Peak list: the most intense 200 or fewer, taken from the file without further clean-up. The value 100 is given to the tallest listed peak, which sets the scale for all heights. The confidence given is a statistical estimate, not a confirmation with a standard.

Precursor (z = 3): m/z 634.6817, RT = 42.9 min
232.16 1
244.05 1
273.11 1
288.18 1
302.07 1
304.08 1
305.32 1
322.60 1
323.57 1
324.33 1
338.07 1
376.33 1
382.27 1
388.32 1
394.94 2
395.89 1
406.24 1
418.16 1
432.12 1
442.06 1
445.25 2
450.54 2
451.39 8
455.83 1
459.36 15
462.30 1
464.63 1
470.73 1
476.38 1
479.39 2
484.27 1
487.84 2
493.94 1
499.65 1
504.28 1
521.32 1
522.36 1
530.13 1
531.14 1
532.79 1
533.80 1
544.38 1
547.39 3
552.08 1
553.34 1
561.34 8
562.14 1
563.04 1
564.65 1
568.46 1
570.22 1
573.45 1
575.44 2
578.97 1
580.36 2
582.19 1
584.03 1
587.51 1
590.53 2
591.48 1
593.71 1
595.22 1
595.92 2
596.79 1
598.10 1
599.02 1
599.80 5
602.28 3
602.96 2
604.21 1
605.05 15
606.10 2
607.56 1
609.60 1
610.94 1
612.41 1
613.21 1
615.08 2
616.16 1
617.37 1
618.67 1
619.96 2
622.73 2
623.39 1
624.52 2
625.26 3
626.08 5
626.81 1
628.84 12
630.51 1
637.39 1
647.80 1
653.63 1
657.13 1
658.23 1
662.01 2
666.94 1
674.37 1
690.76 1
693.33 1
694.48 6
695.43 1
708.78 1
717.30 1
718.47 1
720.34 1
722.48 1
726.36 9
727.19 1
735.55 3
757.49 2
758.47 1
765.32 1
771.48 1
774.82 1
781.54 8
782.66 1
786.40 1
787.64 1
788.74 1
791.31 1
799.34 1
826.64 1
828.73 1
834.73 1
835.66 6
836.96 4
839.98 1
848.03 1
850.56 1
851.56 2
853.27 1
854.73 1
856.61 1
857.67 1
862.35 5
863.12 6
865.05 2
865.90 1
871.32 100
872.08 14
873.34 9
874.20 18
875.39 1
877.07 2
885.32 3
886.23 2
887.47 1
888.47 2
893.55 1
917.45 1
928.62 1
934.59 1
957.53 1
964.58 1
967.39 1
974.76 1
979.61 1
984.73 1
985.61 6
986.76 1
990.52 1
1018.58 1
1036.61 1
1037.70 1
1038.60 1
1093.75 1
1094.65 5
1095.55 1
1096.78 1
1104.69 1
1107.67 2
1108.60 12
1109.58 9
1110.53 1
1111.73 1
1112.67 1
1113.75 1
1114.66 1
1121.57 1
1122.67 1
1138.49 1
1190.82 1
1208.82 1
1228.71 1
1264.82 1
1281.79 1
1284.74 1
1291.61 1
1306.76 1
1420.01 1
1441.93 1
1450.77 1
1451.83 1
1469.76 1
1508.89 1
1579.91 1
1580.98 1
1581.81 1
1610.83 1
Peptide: [TMTpro]-RNVNEGFSGGEK[TMTpro]
P(correct): 0.99
Alternatives: n/a
Mods: a TMTpro tag on the N-terminus and a TMTpro tag on K12
Chemical formula: C69[13C]14H134N20[15N]4O26
Precursor mass error: -1.0 ppm
Bonds covered: 6 of 11
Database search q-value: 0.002
Protein match: Fe-S cluster assembly ATPase SufC (sufC, A0A5P2D9G7)
Residues: 145-156
Observed mass: 1901.023 Da
Assignments:
ion	m/z
y_1+	451.39
b_5++	459.36
a_2+	547.39
b_7++	561.34
b_2+	575.44
y_2+	580.36
b_8++	605.05
prec-H2O+++	628.84
y_4+	694.48
y_4+ 13C	695.43
b_11++	726.36
y_5+	781.54
y_5+ 13C	782.66
y_7+	985.61
y_7+ 13C	986.76

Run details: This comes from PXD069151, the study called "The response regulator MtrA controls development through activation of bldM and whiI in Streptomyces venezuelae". Source organism: Streptomyces venezuelae. Conditions of this sample: strain: NRRL B-65442; material: mycelium from agar colonies; time: 5 days; mixed channels: wild type and mtrA deletion, each on MYM agar and R2YE agar; genome: NZ_CP018074.1. Digest: trypsin. Instrument: Orbitrap Eclipse, CID. Expect fragment mass errors of up to 0.5 m/z.